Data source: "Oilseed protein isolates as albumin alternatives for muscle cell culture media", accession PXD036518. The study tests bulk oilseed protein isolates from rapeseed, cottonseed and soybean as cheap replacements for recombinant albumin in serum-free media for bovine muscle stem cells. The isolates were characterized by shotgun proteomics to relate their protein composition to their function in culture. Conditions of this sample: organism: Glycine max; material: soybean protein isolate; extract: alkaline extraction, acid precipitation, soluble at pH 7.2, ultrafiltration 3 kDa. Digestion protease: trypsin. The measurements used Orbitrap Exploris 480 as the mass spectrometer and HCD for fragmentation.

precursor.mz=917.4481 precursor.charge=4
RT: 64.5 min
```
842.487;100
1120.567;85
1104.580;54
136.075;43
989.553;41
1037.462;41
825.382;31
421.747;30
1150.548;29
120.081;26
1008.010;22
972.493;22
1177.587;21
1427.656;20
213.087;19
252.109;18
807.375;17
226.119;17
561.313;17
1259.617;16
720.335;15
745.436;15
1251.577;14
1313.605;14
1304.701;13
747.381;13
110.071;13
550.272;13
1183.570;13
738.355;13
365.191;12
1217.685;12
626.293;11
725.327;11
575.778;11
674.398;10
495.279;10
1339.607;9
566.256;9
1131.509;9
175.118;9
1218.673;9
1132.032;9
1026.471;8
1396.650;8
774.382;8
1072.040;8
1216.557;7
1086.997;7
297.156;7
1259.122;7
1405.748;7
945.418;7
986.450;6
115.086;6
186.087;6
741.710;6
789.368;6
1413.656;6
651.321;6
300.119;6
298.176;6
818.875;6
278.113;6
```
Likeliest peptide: unidentified